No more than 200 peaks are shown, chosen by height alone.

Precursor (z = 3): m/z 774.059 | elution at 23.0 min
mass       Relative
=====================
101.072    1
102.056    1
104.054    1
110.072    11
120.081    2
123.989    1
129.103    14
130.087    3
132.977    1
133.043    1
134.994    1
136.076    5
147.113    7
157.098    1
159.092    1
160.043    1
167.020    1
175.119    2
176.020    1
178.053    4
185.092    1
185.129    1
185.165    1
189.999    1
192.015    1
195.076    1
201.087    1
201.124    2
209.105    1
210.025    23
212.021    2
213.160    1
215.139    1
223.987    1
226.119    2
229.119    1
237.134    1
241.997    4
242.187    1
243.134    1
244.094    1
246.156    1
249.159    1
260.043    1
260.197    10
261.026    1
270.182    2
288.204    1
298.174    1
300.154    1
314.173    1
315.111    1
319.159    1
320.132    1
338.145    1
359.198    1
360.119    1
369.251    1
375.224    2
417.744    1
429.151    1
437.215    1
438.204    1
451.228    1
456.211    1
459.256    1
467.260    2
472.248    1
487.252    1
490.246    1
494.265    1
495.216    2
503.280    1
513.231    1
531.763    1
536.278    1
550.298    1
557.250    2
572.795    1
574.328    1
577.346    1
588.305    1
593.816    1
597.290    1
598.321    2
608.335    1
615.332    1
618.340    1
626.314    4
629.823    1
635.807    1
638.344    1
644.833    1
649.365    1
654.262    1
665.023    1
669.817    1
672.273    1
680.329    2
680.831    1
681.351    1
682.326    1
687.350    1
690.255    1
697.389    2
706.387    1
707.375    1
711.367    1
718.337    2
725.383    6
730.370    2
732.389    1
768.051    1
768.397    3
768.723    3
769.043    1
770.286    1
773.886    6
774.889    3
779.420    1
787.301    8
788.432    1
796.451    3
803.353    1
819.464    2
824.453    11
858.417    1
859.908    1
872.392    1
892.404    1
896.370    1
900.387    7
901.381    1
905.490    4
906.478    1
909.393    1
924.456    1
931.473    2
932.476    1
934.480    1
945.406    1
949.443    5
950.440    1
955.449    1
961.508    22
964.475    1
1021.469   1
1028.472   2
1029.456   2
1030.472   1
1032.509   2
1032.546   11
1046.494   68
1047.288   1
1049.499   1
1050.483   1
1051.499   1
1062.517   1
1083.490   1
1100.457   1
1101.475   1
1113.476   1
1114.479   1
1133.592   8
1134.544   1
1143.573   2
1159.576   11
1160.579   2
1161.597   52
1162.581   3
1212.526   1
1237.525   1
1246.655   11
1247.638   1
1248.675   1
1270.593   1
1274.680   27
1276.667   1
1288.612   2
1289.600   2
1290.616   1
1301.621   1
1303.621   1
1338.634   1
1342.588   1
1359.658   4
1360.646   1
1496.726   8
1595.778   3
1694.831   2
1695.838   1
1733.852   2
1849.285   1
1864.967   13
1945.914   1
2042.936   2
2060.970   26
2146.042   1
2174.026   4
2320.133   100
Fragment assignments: y1+ = 147.113; y2+ = 260.197; y3+ = 375.224; y4+ = 490.246; y5+ = 618.340; y6+ = 732.389; y8+ = 949.443; y9+ = 1046.494; y10+ = 1159.576; y11+ = 1288.612; y12+ = 1359.658; y12++ = 680.329; y13+ = 1496.726; y14+ = 1595.778; y15+ = 1694.831; y17+ = 1864.967; y18+++ = 665.023; b4+ = 456.211; b5+ = 513.231; b6+ = 626.314; b7+ = 725.383; b8+ = 824.453; b9+ = 961.508; b10+ = 1032.546; b11+ = 1161.597; b12+ = 1274.680; b19+ = 2060.970; y1-H2O+ = 129.103; y1-NH3+ = 130.087; y2-H2O+ = 242.187; y9-H2O+ = 1028.472; y9-NH3+ = 1029.456; y11-H2O+ = 1270.593; y11-H2O++ = 635.807; b2-H2O+ = 195.076; b4-H2O+ = 438.204; b5-H2O+ = 495.216; b7-H2O+ = 707.375; b11-H2O+ = 1143.573; b18-H2O++ = 964.475; b19-H2O+ = 2042.936; a2+ = 185.092; a6+ = 598.321; a7+ = 697.389; a8+ = 796.451; a11+ = 1133.592; prec-H2O+++ = 768.051; prec++ = 1160.579; internal-LV-CO = 185.165; internal-AE = 201.087; internal-DI-CO = 201.124; internal-HA = 209.105; internal-LV = 213.160; internal-EL-CO = 215.139; internal-DI = 229.119; internal-VH = 237.134; internal-EL = 243.134; internal-GLV = 270.182; internal-AEL = 314.173; internal-PGC(+57.02) = 315.111; internal-HAE = 338.145; internal-GLVV = 369.251; internal-VHAE = 437.215; internal-HAEL = 451.228; internal-PGC(+57.02)NK = 557.250; internal-PGC(+57.02)NKD = 672.273; imm Q = 101.072; imm E = 102.056; imm H = 110.072; imm C(cam) = 133.043; y12++ isotope = 680.831; y8+ isotope = 950.440; y15+ isotope = 1695.838
Plausible peptides:
- (-17.03)-QTDKGLVVHAELPGC(+57.02)NKDDIK [99%]
Calculated monoisotopic mass: 2319.1529 Da; Matched intensity: 59%; Cleavages seen: 17 of 20; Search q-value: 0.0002; Protein's organism: Acanthamoeba castellanii; Precursor neutral mass: 2319.155 Da

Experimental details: Origin (species): Acanthamoeba castellanii str. Neff. Proteins were cut into peptides with trypsin.